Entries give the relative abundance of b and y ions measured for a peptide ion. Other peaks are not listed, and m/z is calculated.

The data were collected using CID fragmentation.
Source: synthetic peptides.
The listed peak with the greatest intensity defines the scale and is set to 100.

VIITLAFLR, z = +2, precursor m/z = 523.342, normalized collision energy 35
175.119/3 [y1]
213.160/30 [b2]
288.203/7 [y2]
310.200/3 [y5 2+]
326.244/10 [b3]
417.266/15 [y7 2+]
427.292/12 [b4]
435.271/25 [y3]
473.808/2 [y8 2+]
506.309/52 [y4]
540.376/16 [b5]
611.413/16 [b6]
619.393/19 [y5]
720.440/44 [y6]
758.481/5 [b7]
833.524/100 [y7]
871.565/4 [b8]
946.608/1 [y8]

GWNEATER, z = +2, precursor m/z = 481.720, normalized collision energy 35
175.119/4 [y1]
244.108/51 [b2]
304.162/7 [y2]
358.151/8 [b3]
360.170/7 [y6 2+]
405.209/22 [y3]
453.209/2 [y7 2+]
476.246/28 [y4]
487.194/2 [b4]
558.231/11 [b5]
605.289/29 [y5]
659.278/4 [b6]
719.332/100 [y6]
788.321/3 [b7]

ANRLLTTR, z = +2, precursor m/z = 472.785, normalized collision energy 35
175.119/29 [y1]
186.087/3 [b2]
245.653/3 [y4 2+]
276.167/7 [y2]
284.682/1 [b5 2+]
342.188/19 [b3]
377.214/24 [y3]
380.245/9 [y6 2+]
385.730/3 [b7 2+]
437.267/9 [y7 2+]
455.272/100 [b4]
490.298/28 [y4]
568.357/24 [b5]
603.382/38 [y5]
669.404/13 [b6]
770.452/25 [b7]

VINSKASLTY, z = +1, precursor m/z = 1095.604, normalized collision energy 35
327.203/3 [b3]
396.213/3 [y3]
414.235/9 [b4]
483.245/4 [y4]
542.330/17 [b5]
613.367/33 [b6]
682.377/17 [y6]
700.399/22 [b7]
769.409/9 [y7]
813.483/100 [b8]
883.452/14 [y8]
914.531/76 [b9]
996.536/1 [y9]

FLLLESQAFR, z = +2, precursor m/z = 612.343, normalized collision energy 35
175.119/3 [y1]
261.160/48 [b2]
322.187/33 [y2]
374.244/57 [b3]
393.224/22 [y3]
482.267/33 [y8 2+]
487.328/28 [b4]
521.283/17 [y4]
538.809/3 [y9 2+]
608.315/30 [y5]
703.403/9 [b6]
737.358/100 [y6]
831.461/13 [b7]
850.442/88 [y7]
902.498/26 [b8]
963.526/92 [y8]
1049.567/21 [b9]
1076.610/1 [y9]

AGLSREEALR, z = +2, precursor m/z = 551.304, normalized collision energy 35
175.119/43 [y1]
242.150/5 [b3]
288.203/9 [y2]
329.182/18 [b4]
359.240/85 [y3]
372.188/2 [b7 2+]
387.217/6 [y6 2+]
407.706/3 [b8 2+]
430.733/11 [y7 2+]
464.248/3 [b9 2+]
485.283/18 [b5]
487.275/14 [y8 2+]
488.283/54 [y4]
515.786/9 [y9 2+]
614.326/35 [b6]
617.325/46 [y5]
743.368/86 [b7]
814.405/54 [b8]
927.489/100 [b9]

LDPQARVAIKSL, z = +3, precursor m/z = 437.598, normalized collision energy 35
229.118/13 [b2]
426.240/1 [b8 2+]
541.838/100 [y10 2+]
590.346/1 [b11 2+]
599.351/4 [y11 2+]

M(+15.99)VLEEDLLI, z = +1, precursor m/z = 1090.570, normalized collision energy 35
360.195/5 [b3]
473.297/5 [y4]
489.238/4 [b4]
602.340/7 [y5]
618.280/5 [b5]
731.382/13 [y6]
733.307/4 [b6]
844.466/3 [y7]
846.391/38 [b7]
959.475/100 [b8]

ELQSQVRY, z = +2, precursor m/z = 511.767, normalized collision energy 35
182.081/26 [y1]
243.134/5 [b2]
326.674/2 [y5 2+]
338.182/100 [y2]
371.193/7 [b3]
390.704/25 [y6 2+]
421.230/27 [b7 2+]
437.251/60 [y3]
447.246/2 [y7 2+]
458.225/2 [b4]
565.309/19 [y4]
586.283/8 [b5]
652.341/65 [y5]
685.352/9 [b6]
780.400/20 [y6]
841.453/20 [b7]